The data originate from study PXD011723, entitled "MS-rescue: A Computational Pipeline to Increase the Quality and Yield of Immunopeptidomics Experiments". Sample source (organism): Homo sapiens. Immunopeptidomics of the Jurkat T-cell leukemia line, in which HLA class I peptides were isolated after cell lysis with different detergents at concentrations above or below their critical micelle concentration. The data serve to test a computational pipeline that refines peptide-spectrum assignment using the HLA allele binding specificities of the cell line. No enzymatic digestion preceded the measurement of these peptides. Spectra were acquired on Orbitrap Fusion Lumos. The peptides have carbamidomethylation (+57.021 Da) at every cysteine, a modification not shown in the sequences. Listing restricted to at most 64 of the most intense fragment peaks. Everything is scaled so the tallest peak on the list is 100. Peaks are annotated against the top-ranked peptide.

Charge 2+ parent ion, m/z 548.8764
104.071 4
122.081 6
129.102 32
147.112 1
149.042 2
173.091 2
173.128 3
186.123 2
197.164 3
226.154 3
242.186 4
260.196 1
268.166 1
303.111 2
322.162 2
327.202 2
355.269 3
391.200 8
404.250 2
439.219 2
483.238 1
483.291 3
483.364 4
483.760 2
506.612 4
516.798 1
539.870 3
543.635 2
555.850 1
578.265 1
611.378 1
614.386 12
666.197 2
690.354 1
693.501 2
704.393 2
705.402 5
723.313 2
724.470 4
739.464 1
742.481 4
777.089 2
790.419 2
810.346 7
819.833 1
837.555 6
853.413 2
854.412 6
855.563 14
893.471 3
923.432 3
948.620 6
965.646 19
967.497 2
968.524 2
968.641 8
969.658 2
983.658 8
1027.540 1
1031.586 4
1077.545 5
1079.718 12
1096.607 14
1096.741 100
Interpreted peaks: y2 (260.196) | y4 (404.250) | y6 (614.386) | y7 (742.481) | y8 (855.563) | y9 (968.641) | b2 (242.186) | b3 (355.269) | b4 (483.364) | b6 (693.501) | b8 (837.555) | b9 (965.646) | y7-H2O (724.470) | b9-NH3 (948.620) | precursor-H2O++ (539.870) | precursor (1096.741) | PISGK internal (483.291)
Top hit: KLLKPISGKL
Confidence in the match: 99%
Calculated monoisotopic mass: 1095.7380 Da | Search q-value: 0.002 | Protein's organism: Homo sapiens | Stretches of unproven order: P5-I6, S7-G8